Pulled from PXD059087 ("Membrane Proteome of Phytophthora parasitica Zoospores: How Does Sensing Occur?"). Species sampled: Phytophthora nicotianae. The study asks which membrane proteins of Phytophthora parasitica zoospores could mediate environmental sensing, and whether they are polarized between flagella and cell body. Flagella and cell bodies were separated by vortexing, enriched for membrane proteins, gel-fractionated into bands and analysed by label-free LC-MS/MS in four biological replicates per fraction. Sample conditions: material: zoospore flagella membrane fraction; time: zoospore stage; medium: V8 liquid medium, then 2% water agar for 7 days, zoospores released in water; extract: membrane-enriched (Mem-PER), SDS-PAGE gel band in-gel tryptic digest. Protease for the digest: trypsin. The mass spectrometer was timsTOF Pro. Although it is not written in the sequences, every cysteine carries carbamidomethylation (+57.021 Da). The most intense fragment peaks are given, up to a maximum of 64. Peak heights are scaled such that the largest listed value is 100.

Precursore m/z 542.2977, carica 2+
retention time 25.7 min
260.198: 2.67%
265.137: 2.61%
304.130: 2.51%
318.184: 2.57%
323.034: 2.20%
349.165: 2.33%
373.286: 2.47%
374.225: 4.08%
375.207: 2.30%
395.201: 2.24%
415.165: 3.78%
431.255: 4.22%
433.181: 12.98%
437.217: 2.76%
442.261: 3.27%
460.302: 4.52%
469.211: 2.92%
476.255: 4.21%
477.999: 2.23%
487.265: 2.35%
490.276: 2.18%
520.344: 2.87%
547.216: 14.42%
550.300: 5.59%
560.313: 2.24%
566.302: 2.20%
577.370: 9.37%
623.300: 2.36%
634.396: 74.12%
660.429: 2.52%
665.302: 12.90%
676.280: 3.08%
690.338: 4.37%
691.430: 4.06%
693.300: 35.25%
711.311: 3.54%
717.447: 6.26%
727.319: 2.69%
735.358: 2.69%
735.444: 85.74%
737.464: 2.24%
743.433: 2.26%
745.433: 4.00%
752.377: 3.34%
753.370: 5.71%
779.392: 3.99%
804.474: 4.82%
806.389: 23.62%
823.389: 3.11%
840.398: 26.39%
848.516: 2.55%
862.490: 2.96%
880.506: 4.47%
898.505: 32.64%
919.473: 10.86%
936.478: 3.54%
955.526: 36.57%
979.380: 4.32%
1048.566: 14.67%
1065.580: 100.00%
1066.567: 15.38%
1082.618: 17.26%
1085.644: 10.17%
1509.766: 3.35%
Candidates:
#1 QGYTGGFILK 99%
Chemical formula: C51H78N12O14
Explained intensity: 50%
Bonds covered: 8 of 9
Observed mass: 1082.581 Da
Order not fixed by the main ion series: L9-K10
Peak labels:
260.20  y2
318.18  int GFI
373.29  y3
520.34  y4
547.22  b6-NH3
577.37  y5
634.40  y6
693.30  b7-H2O
711.31  b7
735.44  y7
806.39  b8-H2O
880.51  y8-H2O
898.51  y8
919.47  b9-H2O
955.53  y9